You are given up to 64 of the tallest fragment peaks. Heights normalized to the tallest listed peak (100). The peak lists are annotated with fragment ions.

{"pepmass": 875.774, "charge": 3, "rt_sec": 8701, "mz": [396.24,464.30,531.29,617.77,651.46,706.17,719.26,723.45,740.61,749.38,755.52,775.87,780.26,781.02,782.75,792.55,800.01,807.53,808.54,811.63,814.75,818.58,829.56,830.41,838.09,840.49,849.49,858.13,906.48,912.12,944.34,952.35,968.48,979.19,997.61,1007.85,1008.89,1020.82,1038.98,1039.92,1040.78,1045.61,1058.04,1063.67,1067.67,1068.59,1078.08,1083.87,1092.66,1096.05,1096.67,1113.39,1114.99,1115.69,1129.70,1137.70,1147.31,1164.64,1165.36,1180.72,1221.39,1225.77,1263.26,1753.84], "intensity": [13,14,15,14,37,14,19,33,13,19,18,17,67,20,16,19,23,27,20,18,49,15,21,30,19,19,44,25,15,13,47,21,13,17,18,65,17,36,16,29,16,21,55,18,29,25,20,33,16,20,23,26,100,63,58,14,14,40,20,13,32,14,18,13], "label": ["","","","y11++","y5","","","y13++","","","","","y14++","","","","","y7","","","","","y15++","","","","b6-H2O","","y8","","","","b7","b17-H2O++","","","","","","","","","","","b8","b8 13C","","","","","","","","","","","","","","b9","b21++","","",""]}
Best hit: EIWQYFTVLPNIQSVGVMGDYR[Label:13C(6)15N(4)] [50%]
Precursor neutral mass: 2624.300 Da

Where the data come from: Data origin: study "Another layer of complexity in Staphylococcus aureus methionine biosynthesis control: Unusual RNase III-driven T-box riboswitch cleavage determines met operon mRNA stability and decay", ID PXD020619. Species of origin: Staphylococcus aureus subsp. aureus str. Newman. The digest was prepared with trypsin. Fragmentation was done with CID. Fragment masses are of low resolution, good to about 0.5 m/z.